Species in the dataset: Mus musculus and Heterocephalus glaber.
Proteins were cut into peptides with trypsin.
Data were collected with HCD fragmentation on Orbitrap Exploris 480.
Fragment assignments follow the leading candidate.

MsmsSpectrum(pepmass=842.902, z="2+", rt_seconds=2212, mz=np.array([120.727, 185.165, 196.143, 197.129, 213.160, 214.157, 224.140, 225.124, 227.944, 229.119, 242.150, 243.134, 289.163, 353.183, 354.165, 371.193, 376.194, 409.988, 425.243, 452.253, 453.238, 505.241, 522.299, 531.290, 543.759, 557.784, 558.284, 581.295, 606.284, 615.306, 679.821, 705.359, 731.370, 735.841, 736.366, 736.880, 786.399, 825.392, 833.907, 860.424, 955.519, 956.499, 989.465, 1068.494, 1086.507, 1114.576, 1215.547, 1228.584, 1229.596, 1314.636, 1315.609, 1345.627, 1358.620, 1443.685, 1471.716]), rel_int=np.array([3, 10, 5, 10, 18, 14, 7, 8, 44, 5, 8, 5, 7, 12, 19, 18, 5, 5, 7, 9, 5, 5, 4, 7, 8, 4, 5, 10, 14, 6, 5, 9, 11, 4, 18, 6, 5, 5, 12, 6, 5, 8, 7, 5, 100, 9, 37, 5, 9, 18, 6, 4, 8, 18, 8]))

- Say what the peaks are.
  y9 = 1086.507 | y10 = 1215.547 | b3-NH3 = 354.165 | y12 = 1443.685 | b3 = 371.193 | y11 = 1314.636 | a2 = 214.157 | parent-H2O++ = 833.907 | b3-H2O = 353.183 | y6 = 731.370 | b5-H2O = 581.295 | b4-H2O = 452.253 | y9++ = 543.759 | b2-NH3 = 225.124 | b2 = 242.150 | y4 = 531.290 | b2-H2O = 224.140 | y8 = 989.465 | y2 = 289.163 | y7 = 860.424 | b4-NH3 = 453.238 | EV internal = 229.119 | y9-H2O = 1068.494 | b7 = 825.392 | LE internal = 243.134

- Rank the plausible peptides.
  {"QLEVEPEEAELENR": "90%"}

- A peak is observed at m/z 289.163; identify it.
  m/z: 289.163 | Ion: y2 | Description: the last 2 residues (NR), charge 1+

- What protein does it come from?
  Lon protease homolog, mitochondrial (Lonp1, A0AAX6Q385, Heterocephalus glaber), residues 223 to 236.

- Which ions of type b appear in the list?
  b2, b3 and b7.